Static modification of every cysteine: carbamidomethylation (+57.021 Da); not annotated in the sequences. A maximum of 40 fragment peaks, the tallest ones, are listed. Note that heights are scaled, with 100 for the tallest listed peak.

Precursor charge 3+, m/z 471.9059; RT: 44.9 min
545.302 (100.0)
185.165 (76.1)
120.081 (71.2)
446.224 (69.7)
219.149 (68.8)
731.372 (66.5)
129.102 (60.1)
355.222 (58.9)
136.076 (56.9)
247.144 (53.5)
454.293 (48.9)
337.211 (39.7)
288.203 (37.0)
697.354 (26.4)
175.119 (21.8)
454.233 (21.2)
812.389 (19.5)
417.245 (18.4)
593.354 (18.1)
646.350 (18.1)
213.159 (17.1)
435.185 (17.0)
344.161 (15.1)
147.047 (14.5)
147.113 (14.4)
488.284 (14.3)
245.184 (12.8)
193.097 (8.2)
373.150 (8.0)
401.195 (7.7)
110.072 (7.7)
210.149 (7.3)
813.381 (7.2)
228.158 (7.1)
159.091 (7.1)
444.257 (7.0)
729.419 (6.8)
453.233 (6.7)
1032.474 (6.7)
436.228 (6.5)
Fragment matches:
175.119 → y1 +R
288.203 → y2 +L
417.245 → y3 +E
488.284 → y4 +A
545.302 → y5 +G
646.350 → y6 +T
247.144 → b2 +VF
219.149 → a2
435.185 → int. VGYN(+0.98)
120.081 → Imm-F
136.076 → Imm-Y
Candidates, best first:
1. VFVGYN(+0.98)STGAELR	firm, 98%
Chemical formula: C63H96N16O21
Mass error: +1.6 ppm
Share of listed intensity explained: 41%
Bonds covered: 7 of 12
Protein match: Synaptotagmin-1 (SYT1, P21579)
Residues: 377-389
Taxon: Homo sapiens
Observed mass: 1412.696 Da

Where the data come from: In terms of species, the sample is from Homo sapiens. Protease for the digest: trypsin. The peptide ions were fragmented by HCD.